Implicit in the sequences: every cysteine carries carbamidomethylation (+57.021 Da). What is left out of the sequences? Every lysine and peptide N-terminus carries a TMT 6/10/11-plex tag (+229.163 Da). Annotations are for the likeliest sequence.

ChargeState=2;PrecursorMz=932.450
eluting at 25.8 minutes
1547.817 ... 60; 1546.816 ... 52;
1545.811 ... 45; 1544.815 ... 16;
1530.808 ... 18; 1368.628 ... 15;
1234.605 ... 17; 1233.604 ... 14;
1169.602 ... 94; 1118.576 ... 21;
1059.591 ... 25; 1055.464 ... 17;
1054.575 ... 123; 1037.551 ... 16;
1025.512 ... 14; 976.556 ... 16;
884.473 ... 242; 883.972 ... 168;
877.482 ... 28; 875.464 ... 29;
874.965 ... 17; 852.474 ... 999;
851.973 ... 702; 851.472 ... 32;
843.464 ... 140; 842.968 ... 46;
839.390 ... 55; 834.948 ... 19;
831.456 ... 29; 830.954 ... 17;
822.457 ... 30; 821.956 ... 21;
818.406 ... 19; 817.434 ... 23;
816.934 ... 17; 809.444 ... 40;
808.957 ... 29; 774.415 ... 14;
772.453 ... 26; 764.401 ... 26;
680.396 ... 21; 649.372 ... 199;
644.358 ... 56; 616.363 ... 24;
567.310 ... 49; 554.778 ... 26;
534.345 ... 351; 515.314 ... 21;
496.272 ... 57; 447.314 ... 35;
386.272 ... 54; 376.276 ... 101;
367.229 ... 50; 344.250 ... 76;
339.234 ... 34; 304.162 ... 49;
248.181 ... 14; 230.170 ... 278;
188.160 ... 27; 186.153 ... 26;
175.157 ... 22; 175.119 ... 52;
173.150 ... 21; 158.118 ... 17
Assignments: y(1) at 175.119, y(2) at 304.162, y(7) at 839.390, y(9) at 1055.464, y(12) at 1368.628, b(1) at 367.229, b(2) at 496.272, b(3) at 567.310, b(4) at 680.396, b(5) at 809.444, b(7) at 1025.512, b(8)-H2O++ at 554.778, a(1) at 339.234, tag ion at 230.170
Best hit: HEAIETDTAAYEER
Match confidence: very likely, 90%
Competing matches: none
Mods: only the fixed ones
Monoisotopic mass: 1862.8849 Da
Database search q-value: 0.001
Source protein: Spectrin beta chain, erythrocytic (Sptb, P15508)
Position in protein: 456-469
Precursor neutral mass: 1862.885 Da
Order taken from the database: T6-D7, T8-E12

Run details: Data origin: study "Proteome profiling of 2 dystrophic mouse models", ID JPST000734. The sample is from Mus musculus. Protein cleavage by trypsin. Measured on Q Exactive (HCD).